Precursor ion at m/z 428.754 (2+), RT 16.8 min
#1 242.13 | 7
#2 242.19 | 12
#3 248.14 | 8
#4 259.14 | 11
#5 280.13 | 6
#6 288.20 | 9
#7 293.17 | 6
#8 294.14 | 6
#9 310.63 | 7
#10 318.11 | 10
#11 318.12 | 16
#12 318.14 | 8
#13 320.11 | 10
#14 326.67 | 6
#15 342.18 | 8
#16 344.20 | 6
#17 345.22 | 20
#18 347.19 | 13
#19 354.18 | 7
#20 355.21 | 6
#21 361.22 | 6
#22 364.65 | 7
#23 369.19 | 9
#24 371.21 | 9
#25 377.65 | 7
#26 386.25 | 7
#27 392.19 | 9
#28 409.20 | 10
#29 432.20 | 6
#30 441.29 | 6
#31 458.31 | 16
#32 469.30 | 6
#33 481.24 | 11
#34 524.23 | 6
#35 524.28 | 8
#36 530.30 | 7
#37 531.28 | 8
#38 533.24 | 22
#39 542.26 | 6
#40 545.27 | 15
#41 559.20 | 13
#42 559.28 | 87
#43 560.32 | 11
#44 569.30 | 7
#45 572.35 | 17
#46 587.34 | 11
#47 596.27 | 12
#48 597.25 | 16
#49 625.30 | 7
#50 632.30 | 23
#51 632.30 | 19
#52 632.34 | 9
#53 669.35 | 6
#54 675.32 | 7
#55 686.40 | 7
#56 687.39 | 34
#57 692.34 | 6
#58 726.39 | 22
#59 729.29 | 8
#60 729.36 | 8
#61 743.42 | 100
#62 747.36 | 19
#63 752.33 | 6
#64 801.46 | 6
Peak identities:
- 345.22: y3
- 458.31: y4
- 572.35: y5
- 686.40: y6
- 743.42: y7
- 726.39: y7-NH3
- 342.18: internal NNL
Possible identities:
  IGNNLVAR 0.99
Monoisotopic mass: 855.4926 Da; Protein: ABC transporter, ATP-binding/permease protein (BruAb2_0990, Q576R5); Protein positions: 102-109; Species: Brucella abortus

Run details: The sample under study is from Brucella abortus. Recorded for this sample: material: cell lysate; extract: Strep-tag affinity pull-down of MpcA (MagStrep XT beads). Digestion was done with trypsin. Spectrometer: timsTOF Pro.